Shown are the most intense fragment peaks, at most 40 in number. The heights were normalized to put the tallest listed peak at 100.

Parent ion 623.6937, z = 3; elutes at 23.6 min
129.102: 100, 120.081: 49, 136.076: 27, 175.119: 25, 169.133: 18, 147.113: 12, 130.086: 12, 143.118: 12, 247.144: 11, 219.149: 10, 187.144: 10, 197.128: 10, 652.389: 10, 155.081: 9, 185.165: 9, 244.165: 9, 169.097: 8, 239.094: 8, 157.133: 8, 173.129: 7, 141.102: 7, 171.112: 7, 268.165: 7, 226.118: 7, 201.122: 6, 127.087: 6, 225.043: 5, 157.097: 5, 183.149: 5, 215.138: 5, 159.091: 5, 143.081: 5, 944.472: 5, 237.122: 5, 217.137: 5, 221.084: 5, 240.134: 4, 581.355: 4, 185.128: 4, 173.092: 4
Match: LKTYDKLQQVAGHVLR
Assignment confidence: weak, 60%
Precursor neutral mass: 1868.059 Da
Explained peaks: 136.076 [Imm-Y] | 175.119 [y1] | 652.389 [y6] | 581.355 [y5]

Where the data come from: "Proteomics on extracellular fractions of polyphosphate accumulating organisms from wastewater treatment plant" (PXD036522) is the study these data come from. Experimental condition: organism: polyphosphate accumulating organism enrichment (Ca. Accumulibacter, Dechloromonas); material: extracellular polymeric substances of enrichment biomass; treatment: 13C-acetate labelling; medium: mineral medium with acetate and yeast extract; setting: anaerobic-aerobic sequencing batch reactor, end of aerobic phase; extract: alkaline EPS extraction (0.1 M NaOH, 80 °C). Proteolysis was carried out with trypsin. MS instrument: Q Exactive | fragmentation: HCD.